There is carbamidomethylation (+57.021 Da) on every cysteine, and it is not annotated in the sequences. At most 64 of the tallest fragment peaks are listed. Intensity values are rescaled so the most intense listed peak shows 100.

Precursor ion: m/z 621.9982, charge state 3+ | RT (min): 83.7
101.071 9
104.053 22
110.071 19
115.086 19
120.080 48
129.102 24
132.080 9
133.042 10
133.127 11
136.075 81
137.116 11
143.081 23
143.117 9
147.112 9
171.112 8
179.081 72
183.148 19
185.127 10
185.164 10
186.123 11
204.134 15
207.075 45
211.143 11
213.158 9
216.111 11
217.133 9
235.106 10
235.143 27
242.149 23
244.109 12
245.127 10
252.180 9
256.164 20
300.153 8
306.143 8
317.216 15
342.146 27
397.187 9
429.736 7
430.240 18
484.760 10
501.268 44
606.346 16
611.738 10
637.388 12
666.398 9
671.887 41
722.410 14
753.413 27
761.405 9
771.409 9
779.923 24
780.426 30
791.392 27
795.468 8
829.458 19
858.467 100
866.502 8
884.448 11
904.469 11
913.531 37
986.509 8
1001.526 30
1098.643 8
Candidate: (+43.01)-YVDTPFGKPSDALILGK 99%
Modifications: carbamylation on the N-terminus
Theoretical neutral mass: 1862.9778 Da
Share of listed intensity explained: 42%
Cleavages seen: 9 of 16
Source protein: S-methyl-5'-thioadenosine phosphorylase (MTAP, Q13126)
Residues: 33-49
Organism: Homo sapiens
Observed mass: 1862.973 Da
Assigned peaks: imm F = 120.080; y1-H2O = 129.102; imm Y = 136.075; y1 = 147.112; a1 = 179.081; y2-H2O = 186.123; y2 = 204.134; b1 = 207.075; int. DAL = 300.153; b2 = 306.143; y3 = 317.216; int. PFGK = 430.240; y13++ = 671.887; y14++ = 722.410; y15-NH3++ = 771.409; y15++ = 779.923; y15++ M+1 = 780.426; y16++ = 829.458; y9 = 913.531; y11 = 1098.643

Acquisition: The biological source of the sample is Homo sapiens. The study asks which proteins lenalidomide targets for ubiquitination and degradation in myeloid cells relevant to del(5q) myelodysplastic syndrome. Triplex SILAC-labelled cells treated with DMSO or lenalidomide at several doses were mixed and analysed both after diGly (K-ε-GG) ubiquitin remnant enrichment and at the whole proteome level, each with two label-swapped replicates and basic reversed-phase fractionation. Sample conditions: extract: whole proteome; method: triplex SILAC (light/medium/heavy), basic reversed-phase fractionation, Q Exactive; silac mix: light lenalidomide 1 uM, medium lenalidomide 10 uM, heavy DMSO; fraction: 18. The digest was prepared with trypsin. The fragmentation method was HCD.